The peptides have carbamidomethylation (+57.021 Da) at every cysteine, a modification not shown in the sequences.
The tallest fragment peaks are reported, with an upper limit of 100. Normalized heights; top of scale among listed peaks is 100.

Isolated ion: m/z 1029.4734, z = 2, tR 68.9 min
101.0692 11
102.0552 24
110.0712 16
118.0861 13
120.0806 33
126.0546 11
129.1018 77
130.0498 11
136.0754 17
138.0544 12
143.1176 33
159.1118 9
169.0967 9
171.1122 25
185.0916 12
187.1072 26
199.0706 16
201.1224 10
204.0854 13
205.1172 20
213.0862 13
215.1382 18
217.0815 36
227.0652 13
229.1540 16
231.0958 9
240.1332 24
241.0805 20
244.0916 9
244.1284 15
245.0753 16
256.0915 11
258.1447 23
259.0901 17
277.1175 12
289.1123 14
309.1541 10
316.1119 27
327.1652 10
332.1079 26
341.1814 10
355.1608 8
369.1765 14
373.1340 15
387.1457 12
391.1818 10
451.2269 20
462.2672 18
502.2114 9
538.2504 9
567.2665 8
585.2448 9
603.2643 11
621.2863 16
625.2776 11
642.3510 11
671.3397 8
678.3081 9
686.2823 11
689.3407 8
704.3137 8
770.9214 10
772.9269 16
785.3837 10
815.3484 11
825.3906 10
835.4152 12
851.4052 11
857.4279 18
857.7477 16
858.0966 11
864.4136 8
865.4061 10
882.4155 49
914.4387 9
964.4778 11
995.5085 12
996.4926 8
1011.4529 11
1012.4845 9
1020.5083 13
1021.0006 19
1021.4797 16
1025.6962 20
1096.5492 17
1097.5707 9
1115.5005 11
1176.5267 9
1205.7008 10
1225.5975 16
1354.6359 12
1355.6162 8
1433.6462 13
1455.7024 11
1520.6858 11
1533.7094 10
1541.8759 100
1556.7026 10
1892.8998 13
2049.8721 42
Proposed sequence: GLSEDTTEETLKESFEGSV
Confidence: almost certain
Error: -0.1 ppm
Explained intensity: 34%
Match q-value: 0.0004
From protein: Nucleolin (Ncl, P09405)
Position in protein: 575-593
Species: Mus musculus
Precursor neutral mass: 2056.932 Da
Identified fragments: y1 = 118.09, y2 = 205.12, y4 = 391.18, y5 = 538.25, y6 = 625.28, y8 = 882.42, y9 = 995.51, y10 = 1096.55, y11 = 1225.60, y12 = 1354.64, y13 = 1455.70, y14 = 1556.70, b2 = 171.11, b3 = 258.14, b5 = 502.21, b6 = 603.26, b7 = 704.31, b11 = 1176.53, b13 = 1433.65, b14 = 1520.69, y2-H2O = 187.11, y3-H2O = 244.13, y8-H2O = 864.41, y8-NH3 = 865.41, b3-H2O = 240.13, b4-H2O = 369.18, b6-H2O = 585.24, b8-H2O = 815.35, b15-H2O(2+) = 825.39, a2 = 143.12, internal-SED = 332.11, immonium E = 102.06, immonium F = 120.08

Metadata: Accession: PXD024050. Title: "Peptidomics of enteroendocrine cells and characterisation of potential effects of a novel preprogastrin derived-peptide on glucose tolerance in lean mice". The sample was prepared from Mus musculus. The samples were not digested with a protease. Instrument | Q Exactive.